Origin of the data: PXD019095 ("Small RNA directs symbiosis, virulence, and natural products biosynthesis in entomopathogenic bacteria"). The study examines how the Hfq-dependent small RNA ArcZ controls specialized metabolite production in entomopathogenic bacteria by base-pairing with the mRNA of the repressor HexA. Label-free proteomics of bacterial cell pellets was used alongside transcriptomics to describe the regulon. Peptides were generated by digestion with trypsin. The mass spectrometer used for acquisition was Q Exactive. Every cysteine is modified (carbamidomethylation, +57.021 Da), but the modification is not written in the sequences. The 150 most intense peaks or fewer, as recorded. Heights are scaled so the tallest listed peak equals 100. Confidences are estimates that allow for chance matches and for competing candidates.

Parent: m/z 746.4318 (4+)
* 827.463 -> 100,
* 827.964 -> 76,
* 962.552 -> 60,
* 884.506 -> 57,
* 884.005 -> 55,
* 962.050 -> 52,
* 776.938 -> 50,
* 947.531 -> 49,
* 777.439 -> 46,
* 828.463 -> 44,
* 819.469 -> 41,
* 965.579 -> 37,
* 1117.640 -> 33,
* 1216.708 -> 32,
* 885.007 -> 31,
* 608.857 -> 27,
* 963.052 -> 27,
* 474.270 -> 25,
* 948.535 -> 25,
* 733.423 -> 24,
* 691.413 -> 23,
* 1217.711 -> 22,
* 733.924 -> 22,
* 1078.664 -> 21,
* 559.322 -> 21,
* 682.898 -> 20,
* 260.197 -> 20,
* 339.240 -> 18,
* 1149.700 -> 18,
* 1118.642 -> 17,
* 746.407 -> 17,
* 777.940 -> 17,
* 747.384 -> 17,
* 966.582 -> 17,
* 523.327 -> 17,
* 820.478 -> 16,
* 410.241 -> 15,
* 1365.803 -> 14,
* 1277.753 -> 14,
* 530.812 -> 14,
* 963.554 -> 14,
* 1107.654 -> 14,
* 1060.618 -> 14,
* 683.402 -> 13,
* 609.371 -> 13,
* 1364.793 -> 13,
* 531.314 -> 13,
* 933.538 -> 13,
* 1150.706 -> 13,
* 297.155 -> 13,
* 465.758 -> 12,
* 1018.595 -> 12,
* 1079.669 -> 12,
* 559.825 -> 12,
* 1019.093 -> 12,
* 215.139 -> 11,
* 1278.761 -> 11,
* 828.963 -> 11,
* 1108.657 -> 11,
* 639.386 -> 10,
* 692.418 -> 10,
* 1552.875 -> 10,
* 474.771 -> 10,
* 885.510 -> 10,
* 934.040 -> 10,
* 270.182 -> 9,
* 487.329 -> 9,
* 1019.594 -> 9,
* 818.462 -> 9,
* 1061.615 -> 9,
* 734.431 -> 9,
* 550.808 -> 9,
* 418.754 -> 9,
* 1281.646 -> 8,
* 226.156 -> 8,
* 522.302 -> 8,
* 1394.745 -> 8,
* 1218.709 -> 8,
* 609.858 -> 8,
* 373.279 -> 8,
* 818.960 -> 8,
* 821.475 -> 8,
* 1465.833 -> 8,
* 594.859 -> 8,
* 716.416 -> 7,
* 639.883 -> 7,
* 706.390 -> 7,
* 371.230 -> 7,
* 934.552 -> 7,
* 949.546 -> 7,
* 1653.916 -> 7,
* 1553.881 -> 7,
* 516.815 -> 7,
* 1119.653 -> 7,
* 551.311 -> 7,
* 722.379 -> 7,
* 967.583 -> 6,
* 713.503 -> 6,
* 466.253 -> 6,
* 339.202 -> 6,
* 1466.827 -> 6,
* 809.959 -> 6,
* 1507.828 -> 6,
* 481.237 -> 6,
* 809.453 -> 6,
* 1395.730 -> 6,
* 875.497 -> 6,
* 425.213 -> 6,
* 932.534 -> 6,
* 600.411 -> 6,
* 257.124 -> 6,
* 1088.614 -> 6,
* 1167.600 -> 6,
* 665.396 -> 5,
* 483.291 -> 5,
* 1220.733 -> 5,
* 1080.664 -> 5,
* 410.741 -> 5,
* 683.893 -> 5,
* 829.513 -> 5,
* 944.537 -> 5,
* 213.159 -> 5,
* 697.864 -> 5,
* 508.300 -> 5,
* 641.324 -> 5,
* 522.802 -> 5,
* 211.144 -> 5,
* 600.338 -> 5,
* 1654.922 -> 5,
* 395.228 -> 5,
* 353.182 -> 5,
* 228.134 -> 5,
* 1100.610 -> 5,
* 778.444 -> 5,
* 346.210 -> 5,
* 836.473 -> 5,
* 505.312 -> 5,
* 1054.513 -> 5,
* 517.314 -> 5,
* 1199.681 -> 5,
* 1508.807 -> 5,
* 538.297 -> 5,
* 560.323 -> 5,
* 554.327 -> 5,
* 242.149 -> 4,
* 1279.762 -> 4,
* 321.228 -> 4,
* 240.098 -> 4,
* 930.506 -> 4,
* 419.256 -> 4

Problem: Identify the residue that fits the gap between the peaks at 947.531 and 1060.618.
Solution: The step is 113.087; leucine or isoleucine (L/I) has residue mass 113.084 and matches it.

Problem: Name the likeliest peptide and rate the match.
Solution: KPLPSPAQQLGVITSTSGAALHDILNILK
Posterior probability: 99%
Other possibilities: -

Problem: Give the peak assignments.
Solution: 827.463 y16++ | 827.964 y16++ 13C | 962.552 y19++ 13C | 884.506 y17++ 13C | 884.005 y17++ | 962.050 y19++ | 776.938 y15++ | 947.531 b9 | 777.439 y15++ 13C | 828.463 y16++ 13C2 | 819.469 b8 | 965.579 y8 | 1117.640 b11 | 1216.708 b12 | 885.007 y17++ 13C2 | 608.857 b12++ | 963.052 y19++ 13C2 | 474.270 b9++ | 948.535 b9 13C | 733.423 y14++ | 691.413 b7 | 1217.711 b12 13C | 733.924 y14++ 13C | 1078.664 y9 | 559.322 b11++ | 682.898 y13++ | 260.197 y2 | 339.240 b3 | 1149.700 y10 | 1118.642 b11 13C | 777.940 y15++ 13C2 | 966.582 y8 13C | 523.327 b5 | 820.478 b8 13C | 410.241 b8++ | 1365.803 y13 13C | 1277.753 y12 | 530.812 b10++ | 963.554 y19++ 13C3 | 1060.618 b10 | 683.402 y13++ 13C | 1364.793 y13 | 531.314 b10++ 13C | 933.538 y18++ | 1150.706 y10 13C | 297.155 internal PAQ | 465.758 b9-NH3++ | 1018.595 y20++ | 1079.669 y9 13C | 559.825 b11++ 13C | 1019.093 y20++ 13C | 215.139 internal IT | 1278.761 y12 13C | 828.963 y16++ 13C3 | 639.386 y12++ | 692.418 b7 13C | 1552.875 y15 | 474.771 b9++ 13C | 885.510 y17++ 13C3 | 934.040 y18++ 13C | 270.182 internal LGV | 487.329 y4 | 1019.594 y20++ 13C2 | 818.462 y16-H2O++ | 1061.615 b10 13C | 734.431 y14++ 13C2 | 550.808 b11-NH3++ | 226.156 b2 | 522.302 b10-NH3++ | 1218.709 b12 13C2 | 373.279 y3 | 818.960 y16-H2O++ 13C | 821.475 b8 13C2 | 1465.833 y14 | 639.883 y12++ 13C | 371.230 internal GVIT | 934.552 y18++ 13C2 | 949.546 b9 13C2 | 1653.916 y16 | 1553.881 y15 13C | 1119.653 b11 13C2 | 551.311 b11-NH3++ 13C | 967.583 y8 13C2 | 466.253 b9-NH3++ 13C | 1466.827 y14 13C | 481.237 internal PSPAQ | 875.497 y17-NH3++ | 425.213 internal PAQQ | 600.411 y5 | 257.124 internal QQ | 665.396 b13++ | 483.291 y8++ | 1220.733 y11 | 1080.664 y9 13C2 | 410.741 b8++ 13C | 683.893 y13++ 13C2 | 213.159 internal VI | 522.802 b10-NH3++ 13C | 211.144 internal PL | 600.338 b12-NH3++ | 1654.922 y16 13C | 395.228 internal PLPS | 353.182 internal PSPA | 228.134 internal LN | 1100.610 b11-NH3 | 778.444 y15++ 13C3 | 346.210 b7++ | 505.312 b5-H2O | 1199.681 b12-NH3 | 538.297 internal PAQQL | 560.323 b11++ 13C2 | 242.149 internal QL | 1279.762 y12 13C2 | 321.228 b3-H2O | 930.506 b9-NH3

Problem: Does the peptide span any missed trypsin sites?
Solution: No, none.